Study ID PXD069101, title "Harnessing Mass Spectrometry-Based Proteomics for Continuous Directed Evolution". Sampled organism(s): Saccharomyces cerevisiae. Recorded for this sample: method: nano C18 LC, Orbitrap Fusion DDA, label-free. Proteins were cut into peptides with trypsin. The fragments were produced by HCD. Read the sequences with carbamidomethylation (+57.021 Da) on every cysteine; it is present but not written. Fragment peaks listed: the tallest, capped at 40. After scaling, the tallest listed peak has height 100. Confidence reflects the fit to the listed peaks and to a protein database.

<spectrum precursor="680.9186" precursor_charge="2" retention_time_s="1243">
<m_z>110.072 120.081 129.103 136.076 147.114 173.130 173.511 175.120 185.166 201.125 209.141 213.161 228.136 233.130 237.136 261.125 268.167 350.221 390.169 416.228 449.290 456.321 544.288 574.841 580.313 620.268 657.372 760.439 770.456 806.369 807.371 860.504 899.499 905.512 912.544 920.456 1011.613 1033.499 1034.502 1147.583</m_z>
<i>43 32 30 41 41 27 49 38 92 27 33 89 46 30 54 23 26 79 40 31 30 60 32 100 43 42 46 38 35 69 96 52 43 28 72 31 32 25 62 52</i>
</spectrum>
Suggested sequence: LVHVIDDIPLVK [90%]
Modifications: none
Explained intensity: 37%
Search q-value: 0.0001
Protein: Protein ARG5,6, mitochondrial (ARG5,6, Q01217)
Taxon: Saccharomyces cerevisiae
Observed mass: 1359.823 Da
Stretches of unproven order: L1-V2, I5-I8, P9-V11
What each peak is: 110.072 imm H, 129.103 y_1-H2O, 147.114 y_1, 185.166 a_2, 213.161 b_2, 350.221 b_3, 449.290 b_4, 456.321 y_4, 574.841 y_10++, 905.512 b_8, 912.544 y_8, 1011.613 y_9